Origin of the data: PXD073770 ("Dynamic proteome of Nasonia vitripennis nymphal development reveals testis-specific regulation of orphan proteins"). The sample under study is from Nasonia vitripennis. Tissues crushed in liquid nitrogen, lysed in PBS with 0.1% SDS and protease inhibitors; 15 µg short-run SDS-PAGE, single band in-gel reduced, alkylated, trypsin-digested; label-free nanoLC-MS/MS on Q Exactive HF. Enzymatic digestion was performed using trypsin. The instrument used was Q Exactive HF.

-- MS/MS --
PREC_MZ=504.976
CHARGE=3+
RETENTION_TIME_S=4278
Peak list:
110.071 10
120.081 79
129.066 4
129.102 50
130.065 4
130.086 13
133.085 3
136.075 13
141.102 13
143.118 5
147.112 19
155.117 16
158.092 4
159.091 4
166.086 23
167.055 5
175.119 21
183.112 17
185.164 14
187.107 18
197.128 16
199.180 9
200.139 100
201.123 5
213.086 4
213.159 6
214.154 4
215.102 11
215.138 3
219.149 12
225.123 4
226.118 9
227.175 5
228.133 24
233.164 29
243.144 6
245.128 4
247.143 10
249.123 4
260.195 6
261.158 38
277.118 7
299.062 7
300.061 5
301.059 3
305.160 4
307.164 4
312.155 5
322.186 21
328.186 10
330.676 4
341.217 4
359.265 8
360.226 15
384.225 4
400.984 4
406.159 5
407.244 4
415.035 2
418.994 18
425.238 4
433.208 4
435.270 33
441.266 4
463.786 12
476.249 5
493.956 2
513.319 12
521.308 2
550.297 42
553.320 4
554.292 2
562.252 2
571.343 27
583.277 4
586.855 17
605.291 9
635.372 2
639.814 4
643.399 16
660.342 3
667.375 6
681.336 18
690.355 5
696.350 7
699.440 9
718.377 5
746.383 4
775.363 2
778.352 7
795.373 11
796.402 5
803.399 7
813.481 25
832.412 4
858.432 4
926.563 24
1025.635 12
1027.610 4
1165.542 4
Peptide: NILFVINKPDVLK
Reliability: very high
Other candidates: none close
Modified residues: none; Calculated mass: 1511.9076 Da; Share of listed intensity explained: 43%; Cleavages seen: 10 of 12; Source protein: NAC-A/B domain-containing protein (100114855, A0A7M7G9L8); Residues: 96-108; Species: Nasonia vitripennis
Identified fragments:
| m/z | ion |
|---|---|
| 120.081 | imm F |
| 129.102 | y1-H2O |
| 130.086 | y1-NH3 |
| 147.112 | y1 |
| 200.139 | a2 |
| 228.133 | b2 |
| 260.195 | y2 |
| 312.155 | int PDV |
| 328.186 | int DVL |
| 341.217 | b3 |
| 359.265 | y3 |
| 360.226 | int LFV |
| 407.244 | y7++ |
| 425.238 | int PDVL |
| 463.786 | y8++ |
| 513.319 | y9++ |
| 571.343 | y5 |
| 586.855 | y10++ |
| 643.399 | y11++ |
| 699.440 | y6 |
| 813.481 | y7 |
| 926.563 | y8 |
| 1025.635 | y9 |
Likely co-fragmented peptide: AKFEELNMDLFR (3+, m/z 504.92): y1 175.119, y2 322.186, y3 435.270, b4 476.249, y4 550.297, b5 605.291, y5 681.336, b6 718.377, b7 832.412